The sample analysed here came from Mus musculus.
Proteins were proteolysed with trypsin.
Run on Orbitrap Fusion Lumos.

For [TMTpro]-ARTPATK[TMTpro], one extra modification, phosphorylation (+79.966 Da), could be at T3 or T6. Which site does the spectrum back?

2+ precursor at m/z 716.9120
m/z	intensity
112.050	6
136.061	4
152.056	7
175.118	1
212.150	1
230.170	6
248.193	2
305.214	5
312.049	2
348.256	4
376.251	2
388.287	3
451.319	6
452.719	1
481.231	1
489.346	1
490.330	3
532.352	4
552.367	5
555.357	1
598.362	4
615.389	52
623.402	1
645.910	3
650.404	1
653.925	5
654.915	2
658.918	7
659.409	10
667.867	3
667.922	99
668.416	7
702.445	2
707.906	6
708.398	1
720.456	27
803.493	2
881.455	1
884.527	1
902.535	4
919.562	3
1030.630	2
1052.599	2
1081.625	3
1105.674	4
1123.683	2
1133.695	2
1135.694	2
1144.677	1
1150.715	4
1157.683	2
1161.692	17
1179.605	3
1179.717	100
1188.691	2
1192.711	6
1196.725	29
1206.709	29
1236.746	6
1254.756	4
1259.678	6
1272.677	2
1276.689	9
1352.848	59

Localization to T3 is in line with y2 at 552.367, y4 at 720.456 and b5 at 881.455; localization to T6 is not. The peptide is [TMTpro]-ART[Phospho]PATK[TMTpro], with the modification on T3.

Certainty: 0.99
Peak labels:
m/z 305.214: intact tag
m/z 348.256: a1
m/z 376.251: b1
m/z 451.319: y1
m/z 532.352: b2
m/z 552.367: y2
m/z 615.389: b3-H3PO4
m/z 623.402: y3
m/z 667.922: p-H3PO4^2
m/z 702.445: y4-H2O
m/z 707.906: p-H2O^2
m/z 708.398: p-NH3^2
m/z 720.456: y4
m/z 803.493: y5-H3PO4
m/z 881.455: b5
m/z 884.527: b6-H3PO4